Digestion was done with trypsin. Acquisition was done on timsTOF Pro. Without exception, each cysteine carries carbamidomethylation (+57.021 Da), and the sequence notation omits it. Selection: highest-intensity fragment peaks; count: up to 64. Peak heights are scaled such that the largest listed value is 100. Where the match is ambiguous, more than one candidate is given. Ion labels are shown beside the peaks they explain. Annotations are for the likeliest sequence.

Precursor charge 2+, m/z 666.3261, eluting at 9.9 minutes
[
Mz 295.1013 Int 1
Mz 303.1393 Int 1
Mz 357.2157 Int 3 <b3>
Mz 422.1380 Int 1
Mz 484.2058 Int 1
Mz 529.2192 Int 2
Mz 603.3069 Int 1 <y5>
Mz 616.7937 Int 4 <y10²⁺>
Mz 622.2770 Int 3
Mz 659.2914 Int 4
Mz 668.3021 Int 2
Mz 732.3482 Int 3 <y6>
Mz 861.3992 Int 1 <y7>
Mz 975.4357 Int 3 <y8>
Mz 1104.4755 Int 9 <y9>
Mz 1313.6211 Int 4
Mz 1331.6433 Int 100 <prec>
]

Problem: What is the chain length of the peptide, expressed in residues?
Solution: 11 amino acid residues.

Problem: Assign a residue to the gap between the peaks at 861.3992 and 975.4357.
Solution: It works out to 114.0365, which fits asparagine (N) (residue mass 114.0429).

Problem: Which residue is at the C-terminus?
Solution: The residue is arginine (R).

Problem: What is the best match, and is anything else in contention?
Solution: VKENEEAEVER
How sure: 99%
Lower-ranked matches: none found

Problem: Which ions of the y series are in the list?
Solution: y5, y6, y7, y8, y9 and y10.

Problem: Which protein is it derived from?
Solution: RNA polymerase sigma factor RpoD (rpoD, Q57C32), residues 5 to 15.

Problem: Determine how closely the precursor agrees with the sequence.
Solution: With a calculated m/z of 666.3255, the error comes to +0.9 ppm.

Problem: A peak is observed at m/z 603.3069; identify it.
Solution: Peak m/z 603.3069 -> y5: the last 5 residues (AEVER), charge 1+.